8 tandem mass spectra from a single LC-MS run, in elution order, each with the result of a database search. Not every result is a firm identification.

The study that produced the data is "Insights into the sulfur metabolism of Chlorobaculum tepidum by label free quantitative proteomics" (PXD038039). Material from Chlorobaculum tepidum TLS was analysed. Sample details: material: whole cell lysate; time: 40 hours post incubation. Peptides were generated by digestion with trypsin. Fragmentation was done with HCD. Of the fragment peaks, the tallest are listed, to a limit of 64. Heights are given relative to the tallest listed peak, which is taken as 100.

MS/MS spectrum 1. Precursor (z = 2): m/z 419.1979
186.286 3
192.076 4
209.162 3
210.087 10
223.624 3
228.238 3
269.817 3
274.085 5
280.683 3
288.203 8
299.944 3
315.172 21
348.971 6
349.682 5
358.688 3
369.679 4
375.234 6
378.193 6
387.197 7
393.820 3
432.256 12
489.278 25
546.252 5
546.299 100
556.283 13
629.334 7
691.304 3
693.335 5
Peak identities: none made
Sequences that fit: unassigned

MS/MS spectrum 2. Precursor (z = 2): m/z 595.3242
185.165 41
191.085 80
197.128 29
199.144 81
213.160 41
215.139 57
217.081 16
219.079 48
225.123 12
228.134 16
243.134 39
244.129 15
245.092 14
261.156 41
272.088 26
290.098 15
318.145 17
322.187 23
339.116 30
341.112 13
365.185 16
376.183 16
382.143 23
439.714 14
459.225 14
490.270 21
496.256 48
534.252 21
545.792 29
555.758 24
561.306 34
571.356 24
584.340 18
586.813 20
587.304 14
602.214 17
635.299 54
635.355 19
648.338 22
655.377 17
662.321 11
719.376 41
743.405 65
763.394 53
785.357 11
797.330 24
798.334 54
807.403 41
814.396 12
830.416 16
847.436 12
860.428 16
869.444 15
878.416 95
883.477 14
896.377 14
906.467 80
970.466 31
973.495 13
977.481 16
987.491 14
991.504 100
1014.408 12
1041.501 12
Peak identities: y3 +M(ox)AK at 365.19, y5 +PV at 561.31, y6 +S at 648.34, y7 +A at 719.38, y8 +Q at 847.44, b2 +EL at 243.13, y6-CH4SO at 584.34, y7-CH4SO at 655.38, b2-H2O at 225.12, a2 at 215.14
Sequences that fit:
1) ELVQASPVM(ox)AK selected as M+1, probability 0.75

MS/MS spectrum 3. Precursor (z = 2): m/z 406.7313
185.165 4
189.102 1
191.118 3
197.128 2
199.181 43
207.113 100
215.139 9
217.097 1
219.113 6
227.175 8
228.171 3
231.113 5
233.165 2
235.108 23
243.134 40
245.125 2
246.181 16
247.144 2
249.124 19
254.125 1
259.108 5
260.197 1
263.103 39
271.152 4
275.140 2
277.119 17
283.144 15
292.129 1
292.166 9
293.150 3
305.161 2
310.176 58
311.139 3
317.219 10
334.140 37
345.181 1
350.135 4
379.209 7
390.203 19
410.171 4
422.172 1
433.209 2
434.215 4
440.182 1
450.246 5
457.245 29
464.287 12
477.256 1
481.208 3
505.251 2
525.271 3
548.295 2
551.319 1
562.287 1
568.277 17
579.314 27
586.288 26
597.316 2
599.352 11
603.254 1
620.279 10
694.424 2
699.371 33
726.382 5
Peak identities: none made
Sequences that fit: unidentified
A peptide near this m/z would explain some peaks: SFDFAVK (2+), giving b2 at 235.11, y2 at 246.18, y3 at 317.22, b3 at 350.14, y4 at 464.29, y5 at 579.31, y6 at 726.38

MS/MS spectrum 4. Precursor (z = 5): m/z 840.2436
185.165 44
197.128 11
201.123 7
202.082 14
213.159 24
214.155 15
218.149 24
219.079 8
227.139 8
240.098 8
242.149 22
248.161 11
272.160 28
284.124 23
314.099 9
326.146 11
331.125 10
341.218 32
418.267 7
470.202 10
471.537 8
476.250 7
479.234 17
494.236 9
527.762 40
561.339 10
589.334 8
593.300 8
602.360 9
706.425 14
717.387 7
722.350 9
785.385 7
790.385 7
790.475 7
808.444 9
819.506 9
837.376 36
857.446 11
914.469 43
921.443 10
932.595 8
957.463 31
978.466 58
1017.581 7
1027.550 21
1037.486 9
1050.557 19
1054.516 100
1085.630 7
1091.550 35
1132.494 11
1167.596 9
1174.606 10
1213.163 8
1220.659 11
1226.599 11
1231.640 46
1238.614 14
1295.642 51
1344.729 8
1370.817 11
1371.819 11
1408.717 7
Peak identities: none made
Sequences that fit: unassigned

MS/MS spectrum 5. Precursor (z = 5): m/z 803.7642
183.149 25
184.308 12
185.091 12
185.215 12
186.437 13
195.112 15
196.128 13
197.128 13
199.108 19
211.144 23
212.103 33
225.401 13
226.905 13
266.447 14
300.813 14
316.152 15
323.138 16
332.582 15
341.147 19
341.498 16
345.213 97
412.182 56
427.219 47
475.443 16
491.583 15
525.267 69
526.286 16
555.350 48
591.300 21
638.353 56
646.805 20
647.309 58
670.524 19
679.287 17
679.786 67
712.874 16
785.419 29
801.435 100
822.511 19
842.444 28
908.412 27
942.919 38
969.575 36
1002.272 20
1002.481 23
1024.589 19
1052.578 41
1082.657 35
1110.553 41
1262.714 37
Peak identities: none made
Sequences that fit: not identified

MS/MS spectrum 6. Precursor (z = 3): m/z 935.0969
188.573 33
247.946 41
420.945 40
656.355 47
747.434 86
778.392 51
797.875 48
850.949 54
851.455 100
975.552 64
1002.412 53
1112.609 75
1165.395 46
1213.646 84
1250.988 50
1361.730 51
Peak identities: none made
Sequences that fit: unassigned

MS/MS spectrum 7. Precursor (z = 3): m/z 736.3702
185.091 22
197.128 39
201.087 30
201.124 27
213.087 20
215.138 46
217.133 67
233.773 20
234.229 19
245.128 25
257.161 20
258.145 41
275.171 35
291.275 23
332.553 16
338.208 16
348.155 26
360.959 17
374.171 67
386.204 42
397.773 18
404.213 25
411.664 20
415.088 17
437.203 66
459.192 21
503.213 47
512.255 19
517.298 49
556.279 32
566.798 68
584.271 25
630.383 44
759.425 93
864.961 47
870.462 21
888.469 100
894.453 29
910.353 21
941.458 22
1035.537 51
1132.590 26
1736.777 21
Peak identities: none made
Sequences that fit: no peptide assigned

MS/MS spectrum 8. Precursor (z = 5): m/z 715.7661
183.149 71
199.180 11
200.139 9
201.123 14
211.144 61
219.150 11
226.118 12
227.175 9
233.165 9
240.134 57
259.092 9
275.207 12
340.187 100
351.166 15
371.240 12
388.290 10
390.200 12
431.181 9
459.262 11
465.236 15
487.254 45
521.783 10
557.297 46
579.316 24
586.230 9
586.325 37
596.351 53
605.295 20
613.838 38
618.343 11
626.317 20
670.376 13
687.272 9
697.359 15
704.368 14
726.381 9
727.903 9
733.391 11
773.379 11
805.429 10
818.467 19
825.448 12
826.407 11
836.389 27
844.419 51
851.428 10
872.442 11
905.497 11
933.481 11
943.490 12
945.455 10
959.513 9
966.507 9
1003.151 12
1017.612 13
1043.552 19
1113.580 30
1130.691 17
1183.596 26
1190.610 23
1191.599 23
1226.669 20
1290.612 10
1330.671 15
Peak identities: none made
Sequences that fit: unassigned
A peptide near this m/z would explain some peaks: FLHYRPDIAIINNVEFDHADIFDSLDDIKK (5+), giving y2 at 275.21, y3 at 388.29, y5 at 618.34, y7 at 818.47, b9 at 1113.58, b10 at 1226.67